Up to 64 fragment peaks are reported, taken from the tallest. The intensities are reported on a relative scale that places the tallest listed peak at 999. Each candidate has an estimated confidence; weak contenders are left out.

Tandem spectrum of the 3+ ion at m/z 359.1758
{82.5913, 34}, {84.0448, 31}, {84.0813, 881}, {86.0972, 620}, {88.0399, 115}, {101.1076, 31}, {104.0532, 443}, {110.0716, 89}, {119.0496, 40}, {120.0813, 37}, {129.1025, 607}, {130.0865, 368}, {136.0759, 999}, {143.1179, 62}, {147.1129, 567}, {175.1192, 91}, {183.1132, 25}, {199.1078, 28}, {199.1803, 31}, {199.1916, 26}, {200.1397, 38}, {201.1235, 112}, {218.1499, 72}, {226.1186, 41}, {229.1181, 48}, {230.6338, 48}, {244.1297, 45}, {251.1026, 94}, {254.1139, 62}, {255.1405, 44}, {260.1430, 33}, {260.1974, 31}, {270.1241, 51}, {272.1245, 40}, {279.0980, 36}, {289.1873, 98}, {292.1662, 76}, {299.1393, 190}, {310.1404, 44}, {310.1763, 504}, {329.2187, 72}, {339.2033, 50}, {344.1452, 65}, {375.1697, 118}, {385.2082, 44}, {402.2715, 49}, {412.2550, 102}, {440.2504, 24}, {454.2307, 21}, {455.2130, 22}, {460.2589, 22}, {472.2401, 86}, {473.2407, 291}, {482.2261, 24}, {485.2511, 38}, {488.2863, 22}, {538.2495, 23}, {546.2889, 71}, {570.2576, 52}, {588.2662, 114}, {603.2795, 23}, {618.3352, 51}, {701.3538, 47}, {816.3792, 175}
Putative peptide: MKDLDYYK
Assignment confidence: 99%
Runners-up: none
Formula: C49H74N10O15S | Precursor error: -0.0 ppm | Share of listed intensity explained: 78% | Bond coverage: 6 of 7 | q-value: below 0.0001 | Observed mass: 1074.506 Da | Residues the ladder does not order: M1-K2
Peaks accounted for:
| m/z | ion |
|---|---|
| 84.0813 | Imm-K-NH3 |
| 86.0972 | Imm-L/I |
| 88.0399 | Imm-D |
| 101.1076 | Imm-K |
| 104.0532 | Imm-M |
| 129.1025 | y(1)-H2O+ |
| 130.0865 | y(1)-NH3+ |
| 136.0759 | Imm-Y |
| 147.1129 | y(1)+ |
| 201.1235 | int DL-CO |
| 229.1181 | int DL |
| 244.1297 | int KD |
| 251.1026 | int DY-CO |
| 260.1430 | b(2)+ |
| 279.0980 | int DY |
| 292.1662 | y(2)-H2O+ |
| 310.1763 | y(2)+ |
| 344.1452 | int DLD |
| 375.1697 | b(3)+ |
| 472.2401 | int KDLD |
| 473.2407 | y(3)+ |
| 570.2576 | y(4)-H2O+ |
| 588.2662 | y(4)+ |
| 603.2795 | b(5)+ |
| 701.3538 | y(5)+ |
| 816.3792 | y(6)+ |

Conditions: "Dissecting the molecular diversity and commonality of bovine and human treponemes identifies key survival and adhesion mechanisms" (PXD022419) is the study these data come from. Sample conditions: organism: Treponema phagedenis; material: cell pellet. The proteins underwent trypsin digestion. The instrument was Q Exactive.